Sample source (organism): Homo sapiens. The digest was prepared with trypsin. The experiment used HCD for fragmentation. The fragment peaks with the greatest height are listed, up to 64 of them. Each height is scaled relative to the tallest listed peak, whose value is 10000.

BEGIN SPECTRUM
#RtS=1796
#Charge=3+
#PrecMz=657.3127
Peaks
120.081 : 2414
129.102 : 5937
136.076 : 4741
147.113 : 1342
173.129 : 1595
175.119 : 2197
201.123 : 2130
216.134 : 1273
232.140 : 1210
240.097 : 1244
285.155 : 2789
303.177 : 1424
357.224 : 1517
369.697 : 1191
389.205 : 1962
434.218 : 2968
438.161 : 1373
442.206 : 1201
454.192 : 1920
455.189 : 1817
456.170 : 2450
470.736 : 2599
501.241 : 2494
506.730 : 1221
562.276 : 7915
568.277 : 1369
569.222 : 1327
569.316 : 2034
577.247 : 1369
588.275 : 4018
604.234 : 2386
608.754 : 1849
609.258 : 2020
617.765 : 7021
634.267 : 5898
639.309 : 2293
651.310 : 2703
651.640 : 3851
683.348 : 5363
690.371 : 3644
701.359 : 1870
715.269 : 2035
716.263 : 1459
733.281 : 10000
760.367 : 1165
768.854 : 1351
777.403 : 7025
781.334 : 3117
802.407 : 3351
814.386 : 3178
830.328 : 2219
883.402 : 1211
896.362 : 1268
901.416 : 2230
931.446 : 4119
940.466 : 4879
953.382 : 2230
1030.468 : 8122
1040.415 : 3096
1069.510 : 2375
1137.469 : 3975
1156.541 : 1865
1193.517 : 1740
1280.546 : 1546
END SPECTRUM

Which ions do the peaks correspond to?
175.12 (y1+) | 303.18 (y2+) | 434.22 (y3+) | 562.28 (y4+) | 690.37 (y5+) | 777.40 (y6+) | 389.21 (y6++) | 940.47 (y7+) | 470.74 (y7++) | 1069.51 (y8+) | 1156.54 (y9+) | 201.12 (b2+) | 357.22 (b3+) | 285.16 (b5++) | 683.35 (b6+) | 814.39 (b7+) | 901.42 (b8+) | 1030.47 (b9+) | 1193.52 (b10+) | 1280.55 (b11+) | 768.85 (b13++) | 883.40 (b8-H2O+) | 442.21 (b8-H2O++) | 506.73 (b9-H2O++) | 173.13 (a2+) | 651.31 (prec-H2O+++) | 651.64 (prec-NH3+++) | 216.13 (int(SK)) | 136.08 (imm(Y))

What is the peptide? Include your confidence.
SIRPDNMSEYSKQMQR
P(correct): 99%
Probably mixed in: KNDMDEPPSGDFGGDEEK/3 at m/z 656.27, with 147.11 (y1+) | 577.25 (y5+) | 604.23 (b5+) | 634.27 (y6+) | 733.28 (b6+) | 781.33 (y7+) | 830.33 (b7+) | 896.36 (y8+) | 953.38 (y9+) | 1040.42 (y10+) | 1137.47 (y11+)